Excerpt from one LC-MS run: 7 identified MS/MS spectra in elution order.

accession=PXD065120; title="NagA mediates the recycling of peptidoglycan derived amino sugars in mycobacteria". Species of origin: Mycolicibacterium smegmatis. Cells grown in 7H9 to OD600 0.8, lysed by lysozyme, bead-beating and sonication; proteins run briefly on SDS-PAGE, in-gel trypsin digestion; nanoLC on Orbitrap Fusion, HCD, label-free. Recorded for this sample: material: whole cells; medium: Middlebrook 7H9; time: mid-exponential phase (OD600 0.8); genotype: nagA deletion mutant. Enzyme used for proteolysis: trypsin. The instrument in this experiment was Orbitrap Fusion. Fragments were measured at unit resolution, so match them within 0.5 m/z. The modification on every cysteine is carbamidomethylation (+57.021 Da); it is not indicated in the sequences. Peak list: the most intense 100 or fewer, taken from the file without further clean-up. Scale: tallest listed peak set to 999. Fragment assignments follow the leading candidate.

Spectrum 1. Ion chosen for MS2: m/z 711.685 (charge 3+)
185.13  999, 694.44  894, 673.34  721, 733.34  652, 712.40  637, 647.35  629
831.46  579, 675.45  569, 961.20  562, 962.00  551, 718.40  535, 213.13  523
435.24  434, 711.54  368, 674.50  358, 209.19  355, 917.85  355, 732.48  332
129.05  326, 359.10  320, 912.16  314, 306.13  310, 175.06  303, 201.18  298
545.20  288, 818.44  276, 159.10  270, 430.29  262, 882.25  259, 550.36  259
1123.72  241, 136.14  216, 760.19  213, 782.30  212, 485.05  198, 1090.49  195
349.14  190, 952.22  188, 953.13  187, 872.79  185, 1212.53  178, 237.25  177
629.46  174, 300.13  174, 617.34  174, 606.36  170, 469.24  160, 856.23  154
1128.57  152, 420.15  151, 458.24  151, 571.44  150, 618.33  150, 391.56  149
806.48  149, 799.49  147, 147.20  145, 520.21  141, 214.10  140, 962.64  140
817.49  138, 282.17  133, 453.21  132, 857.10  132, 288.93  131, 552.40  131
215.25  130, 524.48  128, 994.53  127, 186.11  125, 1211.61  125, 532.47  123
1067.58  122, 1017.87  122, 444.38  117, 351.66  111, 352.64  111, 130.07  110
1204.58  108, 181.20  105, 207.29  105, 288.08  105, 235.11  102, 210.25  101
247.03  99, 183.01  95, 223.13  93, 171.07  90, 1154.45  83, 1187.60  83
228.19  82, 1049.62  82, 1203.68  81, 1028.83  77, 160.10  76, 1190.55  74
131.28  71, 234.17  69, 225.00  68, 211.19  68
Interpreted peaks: {"175.06": "y1+", "306.13": "y2+", "435.24": "y3+", "550.36": "y4+", "647.35": "y5+", "718.40": "y6+", "831.46": "y7+", "1067.58": "y9+", "1211.61": "y11+", "606.36": "y11++", "732.48": "y13++", "817.49": "y15++", "882.25": "y16++", "917.85": "y17++", "961.20": "y18++", "213.13": "b2+", "300.13": "b3+", "571.44": "b6+", "282.17": "b3-H2O+", "185.13": "a2+"}
Ranked matches: {"VLSAEAVDHGSVHLAPDEMR": 0.99}
Calculated monoisotopic mass: 2132.0321 Da; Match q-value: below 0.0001; Order not fixed by the main ion series: V1-L2, D8-H9, G10-S11, V12-H13

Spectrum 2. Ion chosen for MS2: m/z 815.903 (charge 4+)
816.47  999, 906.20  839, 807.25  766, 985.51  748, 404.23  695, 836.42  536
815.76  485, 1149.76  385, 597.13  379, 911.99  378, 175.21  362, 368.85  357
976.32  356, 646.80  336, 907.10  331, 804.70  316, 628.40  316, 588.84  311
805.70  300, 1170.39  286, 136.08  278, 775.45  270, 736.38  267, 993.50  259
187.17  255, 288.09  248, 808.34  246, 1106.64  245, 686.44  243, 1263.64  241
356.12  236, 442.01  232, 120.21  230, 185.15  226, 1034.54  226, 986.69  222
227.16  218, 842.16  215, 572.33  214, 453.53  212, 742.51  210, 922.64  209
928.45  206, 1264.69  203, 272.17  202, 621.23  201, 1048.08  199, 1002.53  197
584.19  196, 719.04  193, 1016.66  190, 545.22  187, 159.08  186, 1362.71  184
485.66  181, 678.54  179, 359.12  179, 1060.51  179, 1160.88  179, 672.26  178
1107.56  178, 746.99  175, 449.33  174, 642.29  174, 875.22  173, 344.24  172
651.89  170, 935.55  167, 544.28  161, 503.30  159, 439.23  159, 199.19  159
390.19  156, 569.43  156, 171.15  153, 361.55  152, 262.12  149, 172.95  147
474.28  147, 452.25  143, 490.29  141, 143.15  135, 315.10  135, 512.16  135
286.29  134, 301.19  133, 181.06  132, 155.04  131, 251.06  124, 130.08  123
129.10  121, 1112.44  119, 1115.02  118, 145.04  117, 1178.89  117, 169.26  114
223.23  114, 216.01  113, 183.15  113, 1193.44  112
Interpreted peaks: {"175.21": "y1+", "262.12": "y2+", "474.28": "y4+", "286.29": "y5++", "628.40": "y6+", "775.45": "y7+", "922.64": "y8+", "993.50": "y9+", "1263.64": "y12+", "1362.71": "y13+", "906.20": "y17++", "985.51": "y19++", "1034.54": "y20++", "490.29": "b5+", "621.23": "b6+", "736.38": "b7+", "368.85": "b7++", "807.25": "b8+", "404.23": "b8++", "1193.44": "b12+", "597.13": "b12++", "646.80": "b13++", "1170.39": "b24++", "344.24": "b3-H2O+", "1060.51": "b11-H2O+", "1149.76": "y11+ or y22++", "120.21": "imm F", "808.34": "b8+ isotope", "1264.69": "y12+ isotope"}
Ranked matches: {"SHHAGMDAVGDDVGTPTIHVNGVAFFGPVLSR": 0.99}
Calculated monoisotopic mass: 3259.5833 Da; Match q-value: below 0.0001; Order not fixed by the main ion series: S1-G5, V9-D12, G14-T15, P16-H19, N21-V23, V29-L30

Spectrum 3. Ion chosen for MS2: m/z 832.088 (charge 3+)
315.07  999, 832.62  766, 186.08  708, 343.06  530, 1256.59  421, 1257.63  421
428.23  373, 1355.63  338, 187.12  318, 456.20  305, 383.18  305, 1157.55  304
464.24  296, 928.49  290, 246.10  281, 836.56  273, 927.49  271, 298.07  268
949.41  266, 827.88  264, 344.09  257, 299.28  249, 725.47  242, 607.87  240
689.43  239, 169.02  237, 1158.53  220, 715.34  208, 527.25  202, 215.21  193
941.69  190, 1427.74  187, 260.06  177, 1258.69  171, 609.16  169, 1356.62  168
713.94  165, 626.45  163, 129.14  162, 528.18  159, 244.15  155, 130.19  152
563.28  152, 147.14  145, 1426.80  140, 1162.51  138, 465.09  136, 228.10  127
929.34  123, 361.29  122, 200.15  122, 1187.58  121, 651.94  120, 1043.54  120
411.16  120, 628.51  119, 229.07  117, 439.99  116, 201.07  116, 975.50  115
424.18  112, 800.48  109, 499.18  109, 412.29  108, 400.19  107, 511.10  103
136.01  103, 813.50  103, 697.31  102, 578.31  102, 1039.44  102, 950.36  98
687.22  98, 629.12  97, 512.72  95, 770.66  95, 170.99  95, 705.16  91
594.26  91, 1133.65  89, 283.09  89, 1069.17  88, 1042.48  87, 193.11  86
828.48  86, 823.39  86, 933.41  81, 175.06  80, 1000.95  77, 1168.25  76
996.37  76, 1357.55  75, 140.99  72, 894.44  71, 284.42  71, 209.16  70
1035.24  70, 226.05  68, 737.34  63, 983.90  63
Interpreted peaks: {"175.06": "y1+", "246.10": "y2+", "464.24": "y4+", "563.28": "y5+", "813.50": "y7+", "927.49": "y9+", "1042.48": "y10+", "1157.55": "y11+", "1256.59": "y12+", "629.12": "y12++", "1355.63": "y13+", "1426.80": "y14+", "713.94": "y14++", "827.88": "y16++", "941.69": "y18++", "186.08": "b2+", "315.07": "b3+", "428.23": "b4+", "228.10": "y2-H2O+", "996.37": "y19-H2O++", "169.02": "b2-NH3+", "298.07": "b3-NH3+", "411.16": "b4-NH3+", "823.39": "b8-H2O+", "400.19": "a4+", "770.66": "y15++ or y22+++", "1158.53": "y11+ isotope", "1356.62": "y13+ isotope"}
Ranked matches: {"ANEIGQPMNIAVVDDGGHLVAFAR": 0.99}
Calculated monoisotopic mass: 2493.2434 Da; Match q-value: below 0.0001; Order not fixed by the main ion series: A1-N2, G5-Q6, P7-M8, N9-I10, H18-L19, A21-F22

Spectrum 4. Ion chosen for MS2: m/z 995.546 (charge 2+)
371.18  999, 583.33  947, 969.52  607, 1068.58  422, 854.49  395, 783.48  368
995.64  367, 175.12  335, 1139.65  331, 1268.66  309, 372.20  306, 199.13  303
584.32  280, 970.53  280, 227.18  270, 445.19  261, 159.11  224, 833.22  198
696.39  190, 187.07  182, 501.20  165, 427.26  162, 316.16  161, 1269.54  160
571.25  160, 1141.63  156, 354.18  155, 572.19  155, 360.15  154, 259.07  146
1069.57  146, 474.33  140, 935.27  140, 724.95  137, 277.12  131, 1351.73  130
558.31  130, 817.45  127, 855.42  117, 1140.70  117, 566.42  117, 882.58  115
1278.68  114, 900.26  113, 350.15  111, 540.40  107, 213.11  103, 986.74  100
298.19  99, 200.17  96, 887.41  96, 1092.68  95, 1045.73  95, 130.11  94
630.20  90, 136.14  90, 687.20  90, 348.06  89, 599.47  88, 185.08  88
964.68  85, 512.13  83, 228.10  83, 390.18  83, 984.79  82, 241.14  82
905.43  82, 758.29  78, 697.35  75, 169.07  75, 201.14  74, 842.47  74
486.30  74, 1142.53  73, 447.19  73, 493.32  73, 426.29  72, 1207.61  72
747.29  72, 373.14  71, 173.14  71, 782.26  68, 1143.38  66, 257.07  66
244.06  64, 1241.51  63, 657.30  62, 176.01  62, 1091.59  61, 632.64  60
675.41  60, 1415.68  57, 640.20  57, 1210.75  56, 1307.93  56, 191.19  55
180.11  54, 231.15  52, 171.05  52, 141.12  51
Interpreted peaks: {"175.12": "y1+", "817.45": "y7+", "964.68": "y8+", "1092.68": "y9+", "1207.61": "y10+", "1278.68": "y11+", "696.39": "y12++", "724.95": "y13++", "833.22": "y15++", "882.58": "y16++", "227.18": "b2+", "427.26": "b4+", "599.47": "b6+", "783.48": "b8+", "199.13": "a2+", "298.19": "a3+", "571.25": "a6+", "986.74": "precursor-H2O++"}
Ranked matches: {"LIVTDGIADKFTEALVER": 0.99}
Calculated monoisotopic mass: 1989.0783 Da; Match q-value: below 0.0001; Order not fixed by the main ion series: T12-E17

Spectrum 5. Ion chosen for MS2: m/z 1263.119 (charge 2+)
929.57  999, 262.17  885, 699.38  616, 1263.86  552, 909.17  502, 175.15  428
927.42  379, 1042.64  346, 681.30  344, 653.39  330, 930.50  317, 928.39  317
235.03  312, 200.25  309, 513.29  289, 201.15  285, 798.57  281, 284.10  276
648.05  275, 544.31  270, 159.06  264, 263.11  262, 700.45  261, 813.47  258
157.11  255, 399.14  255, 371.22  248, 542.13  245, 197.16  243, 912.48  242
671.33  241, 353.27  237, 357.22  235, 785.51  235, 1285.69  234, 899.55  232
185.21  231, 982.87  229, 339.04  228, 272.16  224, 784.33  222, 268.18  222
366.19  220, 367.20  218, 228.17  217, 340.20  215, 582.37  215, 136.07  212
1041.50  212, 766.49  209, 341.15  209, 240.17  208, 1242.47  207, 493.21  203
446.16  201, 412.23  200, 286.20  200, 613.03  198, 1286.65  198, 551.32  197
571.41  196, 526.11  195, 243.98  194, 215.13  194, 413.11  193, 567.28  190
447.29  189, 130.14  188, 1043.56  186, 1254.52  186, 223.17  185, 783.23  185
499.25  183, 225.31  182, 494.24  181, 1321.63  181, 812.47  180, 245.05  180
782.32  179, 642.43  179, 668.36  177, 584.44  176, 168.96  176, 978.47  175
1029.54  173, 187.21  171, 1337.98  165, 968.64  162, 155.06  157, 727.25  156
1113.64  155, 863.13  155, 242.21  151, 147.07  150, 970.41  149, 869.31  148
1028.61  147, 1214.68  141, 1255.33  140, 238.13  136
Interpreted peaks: {"175.15": "y1+", "262.17": "y2+", "929.57": "y9+", "1028.61": "y10+", "1214.68": "y11+", "1285.69": "y12+", "1113.64": "y20++", "447.29": "b4+", "699.38": "b6+", "812.47": "b7+", "927.42": "b8+", "157.11": "y1-H2O+", "912.48": "y9-NH3+", "544.31": "b5-H2O+", "681.30": "b6-H2O+", "215.13": "a2+", "272.16": "a3+", "671.33": "a6+", "784.33": "a7+", "899.55": "a8+", "159.06": "imm W", "700.45": "b6+ isotope", "930.50": "y9+ isotope", "1286.65": "y12+ isotope"}
Ranked matches: {"ELGFDHIDPTDAWVPLAALSDSR": 0.99}
Calculated monoisotopic mass: 2524.2234 Da; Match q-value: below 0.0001; Order not fixed by the main ion series: E1-G3, D5-H6, P9-D11, P15-D21

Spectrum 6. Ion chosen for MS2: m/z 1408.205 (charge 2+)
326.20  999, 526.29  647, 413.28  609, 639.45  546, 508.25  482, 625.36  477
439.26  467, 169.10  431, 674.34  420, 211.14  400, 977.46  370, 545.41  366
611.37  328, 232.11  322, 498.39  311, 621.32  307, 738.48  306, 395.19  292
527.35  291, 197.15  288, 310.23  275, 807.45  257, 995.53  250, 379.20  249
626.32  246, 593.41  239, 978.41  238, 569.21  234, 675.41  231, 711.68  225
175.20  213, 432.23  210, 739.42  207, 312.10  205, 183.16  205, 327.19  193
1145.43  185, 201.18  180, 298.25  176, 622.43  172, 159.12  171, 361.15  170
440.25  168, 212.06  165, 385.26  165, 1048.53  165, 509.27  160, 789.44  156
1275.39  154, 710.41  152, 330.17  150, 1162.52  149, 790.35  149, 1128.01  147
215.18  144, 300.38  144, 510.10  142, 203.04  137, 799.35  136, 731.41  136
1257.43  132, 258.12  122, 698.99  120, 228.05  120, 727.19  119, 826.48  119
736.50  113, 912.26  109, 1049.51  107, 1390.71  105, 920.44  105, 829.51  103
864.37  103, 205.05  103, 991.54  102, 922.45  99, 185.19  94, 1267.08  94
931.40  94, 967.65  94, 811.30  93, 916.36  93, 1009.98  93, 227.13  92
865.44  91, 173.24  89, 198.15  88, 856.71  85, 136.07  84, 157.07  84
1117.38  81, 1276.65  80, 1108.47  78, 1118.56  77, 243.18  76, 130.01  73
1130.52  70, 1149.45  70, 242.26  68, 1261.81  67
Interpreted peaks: {"175.20": "y1+", "232.11": "y2+", "361.15": "y3+", "432.23": "y4+", "545.41": "y5+", "674.34": "y6+", "789.44": "y7+", "920.44": "y8+", "977.46": "y9+", "1048.53": "y10+", "1162.52": "y11+", "1390.71": "y13+", "211.14": "b2+", "310.23": "b3+", "439.26": "b4+", "526.29": "b5+", "639.45": "b6+", "738.48": "b7+", "157.07": "y1-H2O+", "508.25": "b5-H2O+", "621.32": "b6-H2O+", "807.45": "b8-H2O+", "995.53": "b10-H2O+", "1108.47": "b11-H2O+", "183.16": "a2+", "611.37": "a6+", "710.41": "a7+", "440.25": "b4+ isotope", "509.27": "b5-H2O+ isotope", "527.35": "b5+ isotope", "675.41": "y6+ isotope", "978.41": "y9+ isotope", "1049.51": "y10+ isotope"}
Ranked matches: {"LPVESLVSSTIALDDINAGMDELAEGR": 0.99}
Calculated monoisotopic mass: 2814.3957 Da; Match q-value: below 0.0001; Order not fixed by the main ion series: L1-P2, S8-D14, D15-I16

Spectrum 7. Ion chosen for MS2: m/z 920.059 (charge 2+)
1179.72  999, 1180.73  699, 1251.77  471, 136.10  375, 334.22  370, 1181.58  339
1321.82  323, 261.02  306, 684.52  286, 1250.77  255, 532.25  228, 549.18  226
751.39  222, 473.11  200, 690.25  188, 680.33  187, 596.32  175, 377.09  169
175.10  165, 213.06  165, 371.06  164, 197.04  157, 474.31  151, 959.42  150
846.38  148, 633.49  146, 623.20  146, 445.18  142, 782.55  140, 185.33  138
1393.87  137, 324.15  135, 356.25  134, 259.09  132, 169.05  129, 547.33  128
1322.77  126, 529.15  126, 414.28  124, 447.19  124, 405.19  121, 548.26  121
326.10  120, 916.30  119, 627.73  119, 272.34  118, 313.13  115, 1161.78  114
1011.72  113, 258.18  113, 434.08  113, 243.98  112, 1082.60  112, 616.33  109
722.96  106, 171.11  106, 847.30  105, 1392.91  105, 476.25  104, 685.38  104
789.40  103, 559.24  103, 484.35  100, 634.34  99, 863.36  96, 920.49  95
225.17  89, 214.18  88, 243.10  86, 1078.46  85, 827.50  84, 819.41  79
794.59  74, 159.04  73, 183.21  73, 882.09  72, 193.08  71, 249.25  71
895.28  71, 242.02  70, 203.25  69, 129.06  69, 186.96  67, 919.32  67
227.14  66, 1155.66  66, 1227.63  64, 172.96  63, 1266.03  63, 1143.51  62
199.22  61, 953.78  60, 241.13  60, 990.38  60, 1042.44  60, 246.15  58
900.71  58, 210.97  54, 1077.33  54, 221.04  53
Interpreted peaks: {"175.10": "y1+", "684.52": "y6+", "1011.72": "y9+", "1082.60": "y10+", "1179.72": "y11+", "1250.77": "y12+", "1321.82": "y13+", "1392.91": "y14+", "171.11": "b2+", "334.22": "b3+", "447.19": "b4+", "1155.66": "b12+", "136.10": "imm Y", "685.38": "y6+ isotope", "1180.73": "y11+ isotope", "1322.77": "y13+ isotope"}
Ranked matches: {"LGYLAAAPAVIDALLLVR": 0.99}
Calculated monoisotopic mass: 1838.1030 Da; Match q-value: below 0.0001; Order not fixed by the main ion series: L1-G2, V10-D12, A13-V17